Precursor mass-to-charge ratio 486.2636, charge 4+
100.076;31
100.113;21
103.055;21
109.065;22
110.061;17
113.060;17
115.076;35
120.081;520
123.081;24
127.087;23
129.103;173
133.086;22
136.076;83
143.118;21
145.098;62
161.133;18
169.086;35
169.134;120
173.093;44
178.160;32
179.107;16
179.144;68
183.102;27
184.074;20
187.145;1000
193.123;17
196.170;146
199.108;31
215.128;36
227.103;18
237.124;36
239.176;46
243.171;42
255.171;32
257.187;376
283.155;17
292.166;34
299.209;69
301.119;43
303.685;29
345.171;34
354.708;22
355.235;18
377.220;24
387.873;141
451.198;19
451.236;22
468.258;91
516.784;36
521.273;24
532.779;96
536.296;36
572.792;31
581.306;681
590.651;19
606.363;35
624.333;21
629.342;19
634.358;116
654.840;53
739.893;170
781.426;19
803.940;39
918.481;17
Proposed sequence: ATYKGLFPENFTRRLE, confident
PTMs: none; Mass error: +7.4 ppm; Share of listed intensity explained: 47%; Bond coverage: 9 of 15; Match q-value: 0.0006; Residues whose order the peaks leave open: N10-E16
Peak labels:
120.081 → imm(F)
136.076 → imm(Y)
145.098 → a2
173.093 → b2
199.108 → internal PE-CO
227.103 → internal PE
292.166 → internal YK
299.209 → internal KGL
387.873 → y9+++
468.258 → y7++
521.273 → b5
532.779 → y8++
536.296 → y13+++
572.792 → y9-NH3++
581.306 → y9++
590.651 → y14+++
606.363 → a6
624.333 → y15+++
634.358 → b6
654.840 → y10++
739.893 → y12++
781.426 → b7
803.940 → y13++
918.481 → y7-NH3

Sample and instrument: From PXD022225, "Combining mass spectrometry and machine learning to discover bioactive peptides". The specimen is from Mus musculus. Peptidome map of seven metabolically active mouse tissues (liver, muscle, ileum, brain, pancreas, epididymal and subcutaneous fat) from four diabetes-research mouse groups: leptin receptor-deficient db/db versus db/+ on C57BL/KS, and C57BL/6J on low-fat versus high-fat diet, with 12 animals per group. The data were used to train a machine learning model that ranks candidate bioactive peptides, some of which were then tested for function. Experimental condition: material: brain; strain: C57BL/KS; genotype: Lepr db/+; health: lean control; time: age 15 weeks. The samples were not digested with a protease. Fragmentation: HCD.